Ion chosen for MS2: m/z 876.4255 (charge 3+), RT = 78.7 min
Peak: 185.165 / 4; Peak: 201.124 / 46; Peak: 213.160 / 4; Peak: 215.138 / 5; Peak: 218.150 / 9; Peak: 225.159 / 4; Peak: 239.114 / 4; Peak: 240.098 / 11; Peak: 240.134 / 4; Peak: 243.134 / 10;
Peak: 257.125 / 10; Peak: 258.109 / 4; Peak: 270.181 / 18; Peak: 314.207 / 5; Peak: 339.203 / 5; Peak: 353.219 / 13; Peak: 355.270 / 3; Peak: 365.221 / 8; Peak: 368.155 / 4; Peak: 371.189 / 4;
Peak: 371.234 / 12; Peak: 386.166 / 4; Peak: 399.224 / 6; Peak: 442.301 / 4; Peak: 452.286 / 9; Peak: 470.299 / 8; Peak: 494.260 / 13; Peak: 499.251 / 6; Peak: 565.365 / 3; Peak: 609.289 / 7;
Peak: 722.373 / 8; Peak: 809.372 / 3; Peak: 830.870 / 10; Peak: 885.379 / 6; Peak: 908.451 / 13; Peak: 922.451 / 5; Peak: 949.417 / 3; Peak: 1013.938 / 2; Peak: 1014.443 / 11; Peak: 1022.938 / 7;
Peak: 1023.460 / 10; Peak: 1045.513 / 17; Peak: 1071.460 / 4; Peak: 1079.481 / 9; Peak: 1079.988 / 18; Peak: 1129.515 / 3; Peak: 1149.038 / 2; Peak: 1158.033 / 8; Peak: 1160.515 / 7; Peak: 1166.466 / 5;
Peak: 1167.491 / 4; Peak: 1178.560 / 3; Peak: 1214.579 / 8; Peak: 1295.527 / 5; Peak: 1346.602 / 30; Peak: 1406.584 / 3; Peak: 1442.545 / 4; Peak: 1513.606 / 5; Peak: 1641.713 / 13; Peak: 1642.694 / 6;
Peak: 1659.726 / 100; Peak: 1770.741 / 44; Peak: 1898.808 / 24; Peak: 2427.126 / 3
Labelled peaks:
- 218.150: y2 +AK
- 365.221: y3 +F
- 494.260: y4 +E
- 609.289: y5 +D
- 722.373: y6 +L
- 908.451: y7 +W
- 1045.513: y8 +H
- 1346.602: y11 +GED
- 1659.726: y14 +PTD
- 1022.938: y17^2 +EQQ
- 1079.481: y18^2 +L
- 2427.126: y21 +IGV
- 201.124: b2 +TV
- 314.207: b3 +I
- 371.234: b4 +G
- 470.299: b5 +V
- 1641.713: y14-H2O
- 1642.694: y14-NH3
- 1770.741: y15-NH3
- 885.379: y15-H2O^2
- 1898.808: y16-NH3
- 949.417: y16-H2O^2
- 1013.938: y17-H2O^2
- 1014.443: y17-NH3^2
- 1149.038: y20-NH3^2
- 353.219: b4-H2O
- 452.286: b5-H2O
- 565.365: b6-H2O
- 442.301: a5
- 185.165: internal VI-CO
- 213.160: internal VI
- 215.138: internal LE-CO
- 240.098: internal EQ-H2O
- 243.134: internal LE
- 257.125: internal QQ
- 258.109: internal EQ
- 270.181: internal VIG
- 368.155: internal EQQ-H2O
- 371.189: internal LEQ
- 386.166: internal EQQ
- 399.224: internal GVLE
- 499.251: internal LEQQ
- 1079.988: y18^2 iso1
Best hit: TVIGVLEQQPTDGEDHWLDEFAK [0.99]
Elemental formula: C117H175N29O40
Precursor mass error: -0.2 ppm
Bond coverage: 14 of 22
Protein: BTB domain-containing protein (SMACR_07310, A0A8S8ZHR1)
Neutral mass: 2626.255 Da

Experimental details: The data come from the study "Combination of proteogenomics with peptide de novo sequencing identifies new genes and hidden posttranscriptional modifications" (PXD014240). The specimen is from Sordaria macrospora. The sample: strain: R19027 (wild type); genotype: wild type; genome: PRJNA391581; material: mycelium; time: 7 days; medium: BMM liquid medium; method: trypsin digestion, pH 8. The protein sample was treated with trypsin for digestion.